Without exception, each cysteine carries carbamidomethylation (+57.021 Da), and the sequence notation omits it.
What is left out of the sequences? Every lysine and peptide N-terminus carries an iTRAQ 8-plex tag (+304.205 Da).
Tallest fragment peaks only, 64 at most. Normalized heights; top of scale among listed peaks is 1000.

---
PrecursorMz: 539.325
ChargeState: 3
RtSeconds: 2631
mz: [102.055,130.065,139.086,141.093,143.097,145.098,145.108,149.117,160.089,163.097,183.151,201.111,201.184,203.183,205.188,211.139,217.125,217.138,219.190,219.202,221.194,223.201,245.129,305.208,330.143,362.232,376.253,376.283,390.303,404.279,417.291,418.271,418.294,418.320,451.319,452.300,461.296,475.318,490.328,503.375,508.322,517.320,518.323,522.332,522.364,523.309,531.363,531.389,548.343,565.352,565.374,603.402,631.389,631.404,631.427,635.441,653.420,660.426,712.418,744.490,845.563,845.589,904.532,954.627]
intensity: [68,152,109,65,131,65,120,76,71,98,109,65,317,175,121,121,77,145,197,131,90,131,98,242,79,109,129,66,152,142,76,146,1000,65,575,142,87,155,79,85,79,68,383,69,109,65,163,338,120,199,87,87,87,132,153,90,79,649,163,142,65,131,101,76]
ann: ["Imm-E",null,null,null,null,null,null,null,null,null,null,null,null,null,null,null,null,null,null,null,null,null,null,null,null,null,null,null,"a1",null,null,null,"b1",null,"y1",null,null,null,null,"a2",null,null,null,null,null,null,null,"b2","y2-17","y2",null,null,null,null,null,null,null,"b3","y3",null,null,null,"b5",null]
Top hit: LIEPFFNK
Assignment confidence: almost certain
Mods: only the fixed ones
Calculated mass: 1614.9595 Da
Cleavages seen: 6 of 7
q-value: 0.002
From protein: Poly(A)-specific ribonuclease PARN (PARN, A0ABI7Z6R5)
Position in protein: 454-461
Observed mass: 1614.953 Da

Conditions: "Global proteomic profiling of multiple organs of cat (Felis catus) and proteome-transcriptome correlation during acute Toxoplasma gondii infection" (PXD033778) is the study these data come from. Sample source (organism): Felis catus. Experimental condition: time: 7 days post-infection. The proteins were cleaved with trypsin. Source instrument: TripleTOF 5600.